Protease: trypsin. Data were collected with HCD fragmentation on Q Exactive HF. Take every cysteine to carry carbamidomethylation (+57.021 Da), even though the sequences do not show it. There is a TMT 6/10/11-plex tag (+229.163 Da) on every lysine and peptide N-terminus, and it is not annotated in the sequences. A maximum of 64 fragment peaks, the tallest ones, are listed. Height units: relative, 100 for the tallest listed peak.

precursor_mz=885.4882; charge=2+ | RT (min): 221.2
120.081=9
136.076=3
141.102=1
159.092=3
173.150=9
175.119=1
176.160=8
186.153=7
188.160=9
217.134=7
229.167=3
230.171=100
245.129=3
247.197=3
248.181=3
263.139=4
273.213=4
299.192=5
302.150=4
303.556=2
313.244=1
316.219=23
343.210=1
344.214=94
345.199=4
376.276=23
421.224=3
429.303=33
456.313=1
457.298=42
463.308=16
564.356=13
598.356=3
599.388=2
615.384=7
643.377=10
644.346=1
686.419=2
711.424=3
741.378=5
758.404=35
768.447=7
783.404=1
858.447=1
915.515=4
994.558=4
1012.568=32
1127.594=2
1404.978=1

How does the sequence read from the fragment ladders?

With m/z 885.4882 and charge 2+, the precursor has a neutral mass of 1768.962 Da.

y ladder (C-terminus first), start = water + proton (19.018):
y1 376.276: +357.258 = K(+229.16)
y2 463.308: +87.032 = S
y3 564.356: +101.048 = T
y4 711.424: +147.068 = F
y5 768.447: +57.023 = G
y6 915.515: +147.068 = F
y7 1012.568: +97.053 = P
y8 1127.594: +115.026 = D
From the final y ion to the whole peptide (MH+): 642.38 = residues left unassigned

b ions read from the N-terminal end; the starting point is a proton (1.007):
b1 344.214: +343.207 = N with the terminal +229.16
b2 457.298: +113.084 = L/I
b3 643.377: +186.079 = W
b4 758.404: +115.027 = D

So the match is NLWDPFGFTSK, and its mass works out to 1768.955 Da. The mass differences alone cannot distinguish L from I.

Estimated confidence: 99%
Peak identities: Imm-F 120.08, Imm-W 159.09, internal PF-CO 217.13, intact tag 230.17, internal PF 245.13, internal PFG 302.15, a1 316.22, b1 344.21, y1 376.28, a2 429.30, b2 457.30, y2 463.31, y3 564.36, a3 615.38, b3 643.38, y4 711.42, b4-NH3 741.38, b4 758.40, y5 768.45, y6 915.52, y7-H2O 994.56, y7 1012.57, y8 1127.59